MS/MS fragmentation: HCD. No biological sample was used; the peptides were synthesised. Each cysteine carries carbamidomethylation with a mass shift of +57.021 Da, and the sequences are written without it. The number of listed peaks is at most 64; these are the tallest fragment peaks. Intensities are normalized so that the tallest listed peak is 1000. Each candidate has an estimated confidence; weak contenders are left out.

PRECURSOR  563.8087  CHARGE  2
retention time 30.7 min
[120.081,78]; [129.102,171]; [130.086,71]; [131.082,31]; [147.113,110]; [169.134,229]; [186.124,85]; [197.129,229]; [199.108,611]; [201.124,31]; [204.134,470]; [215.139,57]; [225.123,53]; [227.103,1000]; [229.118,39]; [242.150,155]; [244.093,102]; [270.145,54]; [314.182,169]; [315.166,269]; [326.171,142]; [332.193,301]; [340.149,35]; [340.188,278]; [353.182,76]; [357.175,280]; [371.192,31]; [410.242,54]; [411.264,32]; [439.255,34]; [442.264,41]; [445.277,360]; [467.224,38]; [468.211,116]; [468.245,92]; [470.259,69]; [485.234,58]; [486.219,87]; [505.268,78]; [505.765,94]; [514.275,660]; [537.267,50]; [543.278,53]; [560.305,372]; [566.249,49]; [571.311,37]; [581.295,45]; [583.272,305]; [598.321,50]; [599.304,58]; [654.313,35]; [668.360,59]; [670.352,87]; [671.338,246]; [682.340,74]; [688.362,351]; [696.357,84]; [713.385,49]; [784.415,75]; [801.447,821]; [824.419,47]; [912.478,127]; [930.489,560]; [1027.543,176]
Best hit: VPELQDLQGK
Estimated probability: 99%
Runners-up: none
Modified residues: none; Monoisotopic mass: 1125.6030 Da; Observed mass: 1125.603 Da; Order not fixed by the main ion series: none
Fragment assignments:
y1 +K	147.11
y2 +G	204.13
y3 +Q	332.19
y4 +L	445.28
y5 +D	560.31
y6 +Q	688.36
y7 +L	801.45
y8 +E	930.49
y9 +P	1027.54
y9^2+	514.28
b2 +VP	197.13
b3 +E	326.17
b4 +L	439.26
b6 +QD	682.34
y1-H2O	129.10
y1-NH3	130.09
y2-H2O	186.12
y3-H2O	314.18
y3-NH3	315.17
y5-NH3	543.28
y6-H2O	670.35
y6-NH3	671.34
y7-NH3	784.42
y8-H2O	912.48
y9-H2O^2+	505.27
y9-NH3^2+	505.77
a2	169.13
a4	411.26
internal PE-CO	199.11
internal DL-CO	201.12
internal PE	227.10
internal DL	229.12
internal LQ	242.15
internal QD	244.09
internal PEL	340.19
internal ELQ-H2O	353.18
internal LQD	357.18
internal ELQ	371.19
internal PELQ	468.25
internal LQDL	470.26
internal QDLQ	485.23
internal ELQD	486.22
internal PELQD	583.27
internal PELQDL	696.36